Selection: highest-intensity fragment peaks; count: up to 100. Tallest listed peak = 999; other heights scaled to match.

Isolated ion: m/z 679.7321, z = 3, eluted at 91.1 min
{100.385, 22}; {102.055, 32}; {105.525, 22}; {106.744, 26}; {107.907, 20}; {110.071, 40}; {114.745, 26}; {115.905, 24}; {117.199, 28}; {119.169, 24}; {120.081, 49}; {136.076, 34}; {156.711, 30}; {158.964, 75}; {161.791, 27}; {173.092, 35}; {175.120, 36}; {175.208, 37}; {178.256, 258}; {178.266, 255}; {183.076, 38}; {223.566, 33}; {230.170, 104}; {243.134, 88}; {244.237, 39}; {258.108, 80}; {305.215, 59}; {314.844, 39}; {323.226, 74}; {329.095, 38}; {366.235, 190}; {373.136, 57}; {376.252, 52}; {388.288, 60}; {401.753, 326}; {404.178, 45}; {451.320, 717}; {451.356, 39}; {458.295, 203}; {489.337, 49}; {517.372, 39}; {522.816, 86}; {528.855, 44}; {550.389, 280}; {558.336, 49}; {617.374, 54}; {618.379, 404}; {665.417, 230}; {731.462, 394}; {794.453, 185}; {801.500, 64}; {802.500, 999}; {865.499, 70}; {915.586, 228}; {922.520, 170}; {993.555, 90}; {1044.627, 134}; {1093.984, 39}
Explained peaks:
451.320 y1+
550.389 y2+
665.417 y3+
794.453 y4+
865.499 y5+
922.520 y6+
993.555 y7+
376.252 b1+
489.337 b2+
618.379 b3+
731.462 b4+
802.500 b5+
915.586 b6+
1044.627 b7+
243.134 internal-LE
258.108 internal-EAG
373.136 internal-GAED
102.055 immonium E
305.215 intact tag
Possible sequences:
1) (+304.21)-ALELAIEAGAEDVK(+304.21) (confidence 99%)
Modifications: a TMTpro tag on the N-terminus and a TMTpro tag on K14 | Formula: C78[13C]14H155N17[15N]4O29 | Monoisotopic mass: 2036.1651 Da | Matched intensity: 62% | Cleavages seen: 13 of 13 | Source protein: Translational activator of cytochrome c oxidase 1 (Taco1, Q8K0Z7) | Position in protein: 203-216 | Protein's organism: Mus musculus | Neutral mass: 2036.174 Da

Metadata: Sampled organism(s): Mus musculus. Recorded for this sample: material: heart. Digestion of the proteins employed trypsin. Acquisition: HCD on Orbitrap Fusion Lumos.